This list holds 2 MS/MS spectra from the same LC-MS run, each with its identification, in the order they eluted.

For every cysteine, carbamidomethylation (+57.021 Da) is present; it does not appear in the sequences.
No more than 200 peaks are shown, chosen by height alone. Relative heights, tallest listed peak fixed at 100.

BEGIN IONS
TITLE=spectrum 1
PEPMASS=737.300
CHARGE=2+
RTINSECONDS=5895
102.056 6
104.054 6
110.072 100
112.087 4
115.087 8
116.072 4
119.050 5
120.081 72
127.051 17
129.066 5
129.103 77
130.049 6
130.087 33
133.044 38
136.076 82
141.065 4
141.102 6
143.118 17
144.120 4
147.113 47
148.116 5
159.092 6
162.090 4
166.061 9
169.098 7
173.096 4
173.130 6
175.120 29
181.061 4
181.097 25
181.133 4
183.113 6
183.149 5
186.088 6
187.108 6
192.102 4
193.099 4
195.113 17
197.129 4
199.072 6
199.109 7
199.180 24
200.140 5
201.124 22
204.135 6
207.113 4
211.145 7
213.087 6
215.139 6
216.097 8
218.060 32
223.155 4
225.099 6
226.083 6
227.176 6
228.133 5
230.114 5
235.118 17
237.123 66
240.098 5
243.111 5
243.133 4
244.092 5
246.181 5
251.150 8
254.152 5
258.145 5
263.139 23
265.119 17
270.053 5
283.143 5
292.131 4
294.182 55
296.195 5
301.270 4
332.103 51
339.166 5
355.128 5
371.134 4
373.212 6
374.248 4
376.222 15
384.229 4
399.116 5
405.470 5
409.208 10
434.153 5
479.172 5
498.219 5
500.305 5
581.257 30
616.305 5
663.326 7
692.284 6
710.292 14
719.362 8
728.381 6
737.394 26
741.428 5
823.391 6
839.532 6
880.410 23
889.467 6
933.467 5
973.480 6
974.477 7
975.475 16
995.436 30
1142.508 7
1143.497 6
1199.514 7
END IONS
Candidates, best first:
* CGNFN[Deamidated]GLEGDDFK - high, 99%
Bonds covered: 10 of 12
Species: Homo sapiens
Precursor neutral mass: 1472.585 Da
Interpreted peaks:
  102.056 imm. E
  120.081 imm. F
  129.103 y1-18
  130.087 y1-17
  133.044 a1
  147.113 y1
  148.116 y1 13C
  218.060 b2
  294.182 y2
  332.103 b3
  409.208 y3
  479.172 b4
  498.219 y9(2+)
  581.257 y5
  692.284 y6-18
  710.292 y6
  823.391 y7
  880.410 y8
  995.436 y9
  1142.508 y10

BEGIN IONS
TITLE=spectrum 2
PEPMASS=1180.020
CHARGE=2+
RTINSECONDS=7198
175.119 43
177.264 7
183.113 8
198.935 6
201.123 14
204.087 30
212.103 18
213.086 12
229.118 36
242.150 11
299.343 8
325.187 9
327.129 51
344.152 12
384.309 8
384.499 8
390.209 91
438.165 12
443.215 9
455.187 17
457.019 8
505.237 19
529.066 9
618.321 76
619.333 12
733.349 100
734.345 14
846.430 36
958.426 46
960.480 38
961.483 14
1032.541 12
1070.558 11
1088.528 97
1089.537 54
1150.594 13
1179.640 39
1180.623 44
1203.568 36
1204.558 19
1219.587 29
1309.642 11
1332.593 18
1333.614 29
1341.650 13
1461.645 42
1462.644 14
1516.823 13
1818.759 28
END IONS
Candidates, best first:
* LDVDPNDQEEDGANIDLDSQR with an M+1 precursor - fairly high, 90%
Bonds covered: 14 of 20
Species: Homo sapiens
Precursor neutral mass: 2358.025 Da (M+1 peak)
Interpreted peaks:
  175.119 y1
  201.123 a2
  212.103 PN internal
  213.086 DP internal
  229.118 b2
  327.129 DPN internal
  390.209 y3
  443.215 b4
  455.187 PNDQ internal
  505.237 y4
  618.321 y5
  733.349 y6
  846.430 y7
  958.426 y17(2+)
  960.480 y8
  961.483 y8 13C
  1088.528 y10
  1089.537 y10 13C
  1203.568 y11
  1332.593 y12
  1461.645 y13
  1462.644 y13 13C
  1818.759 y16

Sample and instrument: In terms of species, the sample is from Homo sapiens. Conditions of this sample: material: colon mucosa biopsy (sigmoid); clinical group: ulcerative colitis (non-inflamed tissue); method: nanoLC C18, Q Exactive Plus, positive DDA, label-free. Precursors were fragmented using HCD.